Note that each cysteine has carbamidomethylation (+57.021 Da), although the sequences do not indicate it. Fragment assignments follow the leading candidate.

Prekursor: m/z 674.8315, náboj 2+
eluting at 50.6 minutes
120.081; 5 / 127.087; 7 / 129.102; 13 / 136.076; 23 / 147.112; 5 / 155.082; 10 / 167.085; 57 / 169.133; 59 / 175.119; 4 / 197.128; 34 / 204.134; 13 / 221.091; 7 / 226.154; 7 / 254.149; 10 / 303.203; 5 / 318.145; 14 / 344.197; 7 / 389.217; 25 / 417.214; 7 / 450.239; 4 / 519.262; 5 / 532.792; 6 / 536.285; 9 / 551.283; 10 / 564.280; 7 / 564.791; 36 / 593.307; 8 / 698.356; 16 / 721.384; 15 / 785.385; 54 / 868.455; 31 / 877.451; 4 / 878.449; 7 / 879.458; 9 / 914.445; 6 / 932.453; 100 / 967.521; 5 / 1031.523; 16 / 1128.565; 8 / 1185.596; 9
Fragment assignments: 147.112: y1; 204.134: y2; 303.203: y3; 450.239: y4; 551.283: y5; 698.356: y6; 785.385: y7; 932.453: y8; 1031.523: y9; 1128.565: y10; 564.791: y10^2+; 1185.596: y11; 593.307: y11^2+; 221.091: b2; 318.145: b3; 417.214: b4; 564.280: b5; 129.102: y1-H2O; 721.384: y7-CH4SO; 868.455: y8-CH4SO; 914.445: y8-H2O; 967.521: y9-CH4SO; 532.792: y10-CH4SO^2+; 389.217: a4; 536.285: a5; 127.087: int. GP-CO; 155.082: int. GP; 169.133: int. PV-CO; 197.128: int. PV; 254.149: int. GPV; 344.197: int. PVF; 120.081: immonium F; 136.076: immonium Y
Peptide call: YGPVFSFTM(ox)VGK (confidence 99%)
PTMs: oxidation on M9
Theoretical neutral mass: 1347.6533 Da
Error: -3.6 ppm
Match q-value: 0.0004
Source protein: Lanosterol 14-alpha demethylase (CYP51A1, Q16850)
Location: 98-109
Species: Homo sapiens
Observed mass: 1347.648 Da
Stretches of unproven order: none

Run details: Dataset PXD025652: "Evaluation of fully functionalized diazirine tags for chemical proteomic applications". The sample was prepared from Homo sapiens. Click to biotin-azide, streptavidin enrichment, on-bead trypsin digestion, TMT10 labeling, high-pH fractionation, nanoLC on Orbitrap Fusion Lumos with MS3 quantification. Protease for the digest: trypsin. The fragmentation method was HCD, and the measurements were made on Orbitrap Fusion Lumos.